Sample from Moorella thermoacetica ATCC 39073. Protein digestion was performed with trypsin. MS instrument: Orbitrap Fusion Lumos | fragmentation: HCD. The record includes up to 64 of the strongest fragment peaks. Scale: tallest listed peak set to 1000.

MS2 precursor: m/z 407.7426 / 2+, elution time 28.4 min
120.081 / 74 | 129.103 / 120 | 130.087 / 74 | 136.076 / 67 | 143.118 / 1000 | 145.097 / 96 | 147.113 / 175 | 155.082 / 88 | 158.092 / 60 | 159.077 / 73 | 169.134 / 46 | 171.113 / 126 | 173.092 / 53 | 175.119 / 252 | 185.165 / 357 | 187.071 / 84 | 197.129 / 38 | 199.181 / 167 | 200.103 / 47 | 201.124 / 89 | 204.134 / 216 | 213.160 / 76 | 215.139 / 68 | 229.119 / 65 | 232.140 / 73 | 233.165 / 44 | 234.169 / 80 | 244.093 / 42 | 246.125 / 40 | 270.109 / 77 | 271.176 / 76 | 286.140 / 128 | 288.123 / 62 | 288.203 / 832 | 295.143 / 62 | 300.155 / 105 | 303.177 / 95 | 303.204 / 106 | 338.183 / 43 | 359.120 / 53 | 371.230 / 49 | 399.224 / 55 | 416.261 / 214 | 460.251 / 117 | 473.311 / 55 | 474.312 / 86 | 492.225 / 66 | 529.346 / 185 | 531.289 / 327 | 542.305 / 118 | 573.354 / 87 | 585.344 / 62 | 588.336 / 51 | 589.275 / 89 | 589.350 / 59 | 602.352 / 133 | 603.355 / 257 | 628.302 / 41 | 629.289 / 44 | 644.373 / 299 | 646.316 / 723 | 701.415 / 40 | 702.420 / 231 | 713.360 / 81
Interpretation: IGN[Deamidated]LQLR
Estimated probability: 0.95
Alternatives: none
Modified residues: deamidation on N3 | Chemical formula: C35H63N11O11 | Theoretical neutral mass: 813.4709 Da | Intensity explained: 37% | Cleavages seen: 5 of 6 | Protein match: NADH oxidase (MOTE_00020, A0A1J5P0K8) | Location: 13-19 | Organism: Neomoorella thermoacetica | Stretches of unproven order: I1-G2
Ions assigned: a2 at 143.118; y1-NH3 at 158.092; b2 at 171.113; y1 at 175.119; y2-NH3 at 271.176; b3 at 286.140; y2 at 288.203; a4 at 371.230; b4 at 399.224; y3 at 416.261; y4 at 529.346; y5 at 644.373